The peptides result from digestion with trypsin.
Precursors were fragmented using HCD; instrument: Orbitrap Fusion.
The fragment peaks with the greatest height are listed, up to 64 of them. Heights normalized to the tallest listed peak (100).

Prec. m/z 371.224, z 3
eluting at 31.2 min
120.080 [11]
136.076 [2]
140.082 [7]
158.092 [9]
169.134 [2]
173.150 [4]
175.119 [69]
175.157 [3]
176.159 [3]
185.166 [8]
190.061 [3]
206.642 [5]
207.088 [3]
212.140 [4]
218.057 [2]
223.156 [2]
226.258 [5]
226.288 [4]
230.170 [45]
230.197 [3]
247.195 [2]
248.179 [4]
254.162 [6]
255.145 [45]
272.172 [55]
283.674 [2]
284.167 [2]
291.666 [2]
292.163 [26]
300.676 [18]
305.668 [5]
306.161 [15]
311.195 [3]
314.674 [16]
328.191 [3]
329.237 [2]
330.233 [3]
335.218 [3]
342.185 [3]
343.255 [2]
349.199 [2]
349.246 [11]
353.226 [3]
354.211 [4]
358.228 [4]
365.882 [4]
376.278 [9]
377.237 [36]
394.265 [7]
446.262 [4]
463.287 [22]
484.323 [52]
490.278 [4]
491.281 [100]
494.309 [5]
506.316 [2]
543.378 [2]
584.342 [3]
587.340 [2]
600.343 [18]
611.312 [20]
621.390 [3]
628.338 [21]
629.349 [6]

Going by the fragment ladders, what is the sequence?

The precursor's neutral mass is 1110.650 Da, given m/z 371.224 and charge 3+.

y series, read from the C-terminus, starting from water plus a proton (19.018):
y1 175.119: +156.101 = R
y2 272.172: +97.053 = P
y4 484.323: +212.151 = possibly L/I + V
Between the last y ion and the whole peptide (MH+): 627.33 = a stretch that the mass alone does not identify

From the N-terminus, the b series, with one proton (1.007) as its origin:
b1 377.237: +376.230 = F with the terminal +229.16
b2 491.281: +114.044 = N
b3 628.338: +137.057 = H

Putting the steps together: [+229.1629]-FNH[212.151]PR. This is not a full sequence.

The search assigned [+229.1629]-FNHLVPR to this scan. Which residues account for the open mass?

- LV: calculated 212.152, observed 212.151
Whole peptide: calculated 1110.650 Da, measured 1110.650.

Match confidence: fairly confident
Interpreted peaks:
- imm F, 120.080
- y_1-NH3, 158.092
- y_1, 175.119
- intact tag, 230.170
- y_2-H2O, 254.162
- y_2-NH3, 255.145
- y_2, 272.172
- b_3-H2O 2+, 305.668
- b_3-NH3 2+, 306.161
- y_5 2+, 311.195
- b_3 2+, 314.674
- a_1, 349.246
- y_3-H2O, 353.226
- y_3-NH3, 354.211
- b_1, 377.237
- a_2, 463.287
- y_4, 484.323
- b_2, 491.281
- a_3, 600.343
- b_3-NH3, 611.312
- b_3, 628.338